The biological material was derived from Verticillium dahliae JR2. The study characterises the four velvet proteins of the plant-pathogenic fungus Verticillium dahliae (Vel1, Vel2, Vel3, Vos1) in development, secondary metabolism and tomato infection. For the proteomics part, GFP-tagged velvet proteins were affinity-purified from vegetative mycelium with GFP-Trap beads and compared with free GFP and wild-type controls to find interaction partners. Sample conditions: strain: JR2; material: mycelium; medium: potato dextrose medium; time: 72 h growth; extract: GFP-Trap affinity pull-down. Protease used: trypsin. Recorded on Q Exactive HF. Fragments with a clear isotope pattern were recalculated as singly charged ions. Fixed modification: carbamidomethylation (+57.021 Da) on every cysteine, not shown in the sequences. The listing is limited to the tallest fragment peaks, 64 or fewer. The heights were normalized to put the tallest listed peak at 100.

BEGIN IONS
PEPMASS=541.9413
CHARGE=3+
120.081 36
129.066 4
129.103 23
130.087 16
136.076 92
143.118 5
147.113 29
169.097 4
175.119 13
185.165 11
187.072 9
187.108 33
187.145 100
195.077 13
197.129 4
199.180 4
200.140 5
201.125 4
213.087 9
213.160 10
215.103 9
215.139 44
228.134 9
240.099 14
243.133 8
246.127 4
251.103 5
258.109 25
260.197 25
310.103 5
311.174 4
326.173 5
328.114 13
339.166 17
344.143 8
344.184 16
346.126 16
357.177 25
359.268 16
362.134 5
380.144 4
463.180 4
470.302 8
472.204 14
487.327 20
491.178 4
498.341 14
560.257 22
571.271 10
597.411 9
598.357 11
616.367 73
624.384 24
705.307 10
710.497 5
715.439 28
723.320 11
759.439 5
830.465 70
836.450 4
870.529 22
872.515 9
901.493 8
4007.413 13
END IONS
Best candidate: TLETDYADVEQVLK
ID confidence: near certain
Modified residues: none
Calculated mass: 1622.8039 Da
Precursor mass error: -1.1 ppm
Intensity explained: 79%
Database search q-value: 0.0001
Taxon: Verticillium dahliae
Neutral mass: 1622.802 Da
Interpreted peaks:
187.15 → a2
136.08 → Imm-Y
616.37 → y5
830.47 → y7
215.14 → b2
187.11 → DV-CO internal
147.11 → y1
715.44 → y6
260.20 → y2
258.11 → EQ internal
357.18 → VEQ internal
129.10 → y1-H2O
560.26 → b5
487.33 → y4
339.17 → VEQ-H2O internal
359.27 → y3
346.13 → ETD internal
130.09 → y1-NH3
344.18 → b3
240.10 → EQ-H2O internal
472.20 → DVEQ internal
328.11 → ETD-H2O internal
598.36 → y5-H2O
185.17 → VL-CO internal
723.32 → b6
213.16 → VL internal
705.31 → b6-H2O
215.10 → DV internal
228.13 → QV internal
187.07 → AD internal
470.30 → y4-NH3
901.49 → y8
344.14 → DVE internal
243.13 → LE internal
326.17 → b3-H2O
362.13 → TDY-H2O internal
200.14 → QV-CO internal
197.13 → b2-H2O
380.14 → TDY internal